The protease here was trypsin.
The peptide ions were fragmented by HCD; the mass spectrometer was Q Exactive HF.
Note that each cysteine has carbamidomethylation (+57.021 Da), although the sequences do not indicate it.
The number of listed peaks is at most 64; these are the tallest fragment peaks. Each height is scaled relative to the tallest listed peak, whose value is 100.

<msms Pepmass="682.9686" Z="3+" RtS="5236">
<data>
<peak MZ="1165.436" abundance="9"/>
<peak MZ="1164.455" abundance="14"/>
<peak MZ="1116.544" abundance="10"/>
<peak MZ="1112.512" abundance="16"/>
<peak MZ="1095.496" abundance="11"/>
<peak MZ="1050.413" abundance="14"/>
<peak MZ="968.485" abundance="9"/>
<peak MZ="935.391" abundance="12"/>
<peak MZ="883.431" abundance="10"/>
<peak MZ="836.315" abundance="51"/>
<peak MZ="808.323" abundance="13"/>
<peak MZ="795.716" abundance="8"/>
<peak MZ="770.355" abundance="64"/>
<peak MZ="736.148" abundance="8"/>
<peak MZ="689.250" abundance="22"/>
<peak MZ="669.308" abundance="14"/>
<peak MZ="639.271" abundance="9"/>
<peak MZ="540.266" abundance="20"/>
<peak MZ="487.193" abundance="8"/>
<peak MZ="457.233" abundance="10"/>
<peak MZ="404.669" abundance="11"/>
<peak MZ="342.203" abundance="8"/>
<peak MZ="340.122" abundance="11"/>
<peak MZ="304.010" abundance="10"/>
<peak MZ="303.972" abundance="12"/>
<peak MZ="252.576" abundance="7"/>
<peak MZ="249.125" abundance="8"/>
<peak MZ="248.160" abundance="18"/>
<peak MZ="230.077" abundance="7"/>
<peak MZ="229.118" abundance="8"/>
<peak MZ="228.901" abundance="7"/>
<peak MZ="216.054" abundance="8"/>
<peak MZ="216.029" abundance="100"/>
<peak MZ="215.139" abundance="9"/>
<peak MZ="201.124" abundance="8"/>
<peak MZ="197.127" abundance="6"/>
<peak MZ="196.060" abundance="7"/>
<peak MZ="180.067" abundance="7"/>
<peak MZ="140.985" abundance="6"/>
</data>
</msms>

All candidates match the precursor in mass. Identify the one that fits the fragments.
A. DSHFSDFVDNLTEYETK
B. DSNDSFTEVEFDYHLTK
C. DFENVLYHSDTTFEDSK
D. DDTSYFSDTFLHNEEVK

Answer: A (DSHFSDFVDNLTEYETK).

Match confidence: 0.99
Ions assigned: LT-H2O internal = 197.127, LT internal = 215.139, DN internal = 230.077, y2 = 248.160, b3 = 340.122, b4 = 487.193, y4 = 540.266, b11(2+) = 639.271, y5 = 669.308, b6 = 689.250, y6 = 770.355, a7 = 808.323, b7 = 836.315, y7 = 883.431, b8 = 935.391, b9 = 1050.413, y9 = 1112.512, b10 = 1164.455